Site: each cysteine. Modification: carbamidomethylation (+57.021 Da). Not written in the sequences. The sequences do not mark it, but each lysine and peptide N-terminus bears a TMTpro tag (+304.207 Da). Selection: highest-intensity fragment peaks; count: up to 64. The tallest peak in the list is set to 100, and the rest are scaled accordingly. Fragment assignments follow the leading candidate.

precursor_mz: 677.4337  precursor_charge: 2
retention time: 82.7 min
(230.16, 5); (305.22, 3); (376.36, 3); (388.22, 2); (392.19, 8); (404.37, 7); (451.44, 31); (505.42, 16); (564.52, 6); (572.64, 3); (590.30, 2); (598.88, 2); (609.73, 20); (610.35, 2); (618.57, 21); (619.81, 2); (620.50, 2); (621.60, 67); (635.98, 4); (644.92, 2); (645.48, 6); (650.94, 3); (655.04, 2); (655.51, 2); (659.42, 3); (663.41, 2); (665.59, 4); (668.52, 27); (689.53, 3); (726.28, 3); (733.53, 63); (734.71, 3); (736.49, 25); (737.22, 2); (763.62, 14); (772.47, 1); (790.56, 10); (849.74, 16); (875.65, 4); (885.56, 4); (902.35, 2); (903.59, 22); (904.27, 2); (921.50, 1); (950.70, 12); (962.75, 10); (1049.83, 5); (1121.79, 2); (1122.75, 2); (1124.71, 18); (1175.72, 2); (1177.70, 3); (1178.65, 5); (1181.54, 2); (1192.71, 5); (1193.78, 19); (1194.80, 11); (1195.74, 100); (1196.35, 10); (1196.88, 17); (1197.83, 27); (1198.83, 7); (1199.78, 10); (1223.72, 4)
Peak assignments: 451.44 [y1], 505.42 [b2], 564.52 [y2], 590.30 [a3], 618.57 [b3], 665.59 [y3], 668.52 [parent-H2O++], 689.53 [b4], 736.49 [y4], 790.56 [b5], 849.74 [y5], 875.65 [a6], 885.56 [b6-H2O], 903.59 [b6]
Putative IDs:
#1 EALATLK [60%]
#2 something unlisted [40%]
Neutral mass: 1352.853 Da

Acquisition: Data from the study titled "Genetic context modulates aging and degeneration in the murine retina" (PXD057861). Species sampled: Mus musculus. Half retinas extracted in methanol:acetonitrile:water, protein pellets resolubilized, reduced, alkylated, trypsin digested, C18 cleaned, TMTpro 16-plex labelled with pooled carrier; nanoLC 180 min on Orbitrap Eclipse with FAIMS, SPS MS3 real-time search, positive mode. Sample details: material: retina; mixed conditions: nine mouse strains at 4, 12 and 18 months, both sexes, plus pooled carrier channel. Proteins were proteolysed with trypsin. MS2 spectra: CID, acquired on Orbitrap Eclipse. Fragment m/z values are accurate only to about 0.5.